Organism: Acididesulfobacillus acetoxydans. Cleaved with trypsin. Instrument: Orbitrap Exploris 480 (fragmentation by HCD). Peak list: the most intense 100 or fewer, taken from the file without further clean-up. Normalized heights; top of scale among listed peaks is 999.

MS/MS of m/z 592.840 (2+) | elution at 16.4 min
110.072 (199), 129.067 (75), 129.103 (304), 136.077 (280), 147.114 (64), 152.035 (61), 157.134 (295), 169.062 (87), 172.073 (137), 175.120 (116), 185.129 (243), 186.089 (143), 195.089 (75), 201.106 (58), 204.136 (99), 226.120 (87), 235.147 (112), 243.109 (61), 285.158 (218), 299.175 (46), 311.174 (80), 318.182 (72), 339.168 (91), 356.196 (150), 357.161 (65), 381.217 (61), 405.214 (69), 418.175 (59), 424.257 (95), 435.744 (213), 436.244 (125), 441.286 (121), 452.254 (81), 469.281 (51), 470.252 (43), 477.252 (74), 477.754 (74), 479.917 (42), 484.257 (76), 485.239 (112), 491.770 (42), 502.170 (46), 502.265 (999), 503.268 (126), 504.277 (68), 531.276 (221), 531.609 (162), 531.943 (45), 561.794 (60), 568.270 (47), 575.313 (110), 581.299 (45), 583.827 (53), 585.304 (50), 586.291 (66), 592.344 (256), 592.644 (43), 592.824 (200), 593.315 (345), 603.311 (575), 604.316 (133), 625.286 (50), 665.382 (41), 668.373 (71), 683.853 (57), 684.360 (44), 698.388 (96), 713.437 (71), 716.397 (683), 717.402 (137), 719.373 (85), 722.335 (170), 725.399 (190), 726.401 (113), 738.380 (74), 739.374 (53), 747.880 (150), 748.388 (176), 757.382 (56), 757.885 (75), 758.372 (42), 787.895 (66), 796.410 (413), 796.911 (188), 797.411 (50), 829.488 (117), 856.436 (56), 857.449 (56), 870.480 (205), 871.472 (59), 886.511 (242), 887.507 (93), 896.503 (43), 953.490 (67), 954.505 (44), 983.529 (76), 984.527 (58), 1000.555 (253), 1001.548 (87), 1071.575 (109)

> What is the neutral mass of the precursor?
With 1.00728 as the proton mass, (m/z − 1.00728) × 2 = 1183.665 Da.

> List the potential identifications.
#1 LANGLLTPSNGK [99%]

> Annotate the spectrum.
129.103  y1-H2O
147.114  y1
157.134  a2
172.073  NG internal
185.129  b2
186.089  AN internal
204.136  y2
243.109  ANG internal
285.158  NGL internal
299.175  b3
318.182  y3
339.168  b4-NH3
356.196  b4
405.214  y4
441.286  a5
452.254  b5-NH3
469.281  b5
484.257  y5-H2O
485.239  y5-NH3
491.770  y10-H2O^2
502.265  y5
503.268  y5 iso1
583.827  precursor-H2O^2
585.304  y6-H2O
586.291  y6-NH3
603.311  y6
604.316  y6 iso1
698.388  y7-H2O
716.397  y7
717.402  y7 iso1
829.488  y8
886.511  y9
887.507  y9 iso1
983.529  y10-NH3
984.527  y10-NH3 iso1
1000.555  y10
1071.575  y11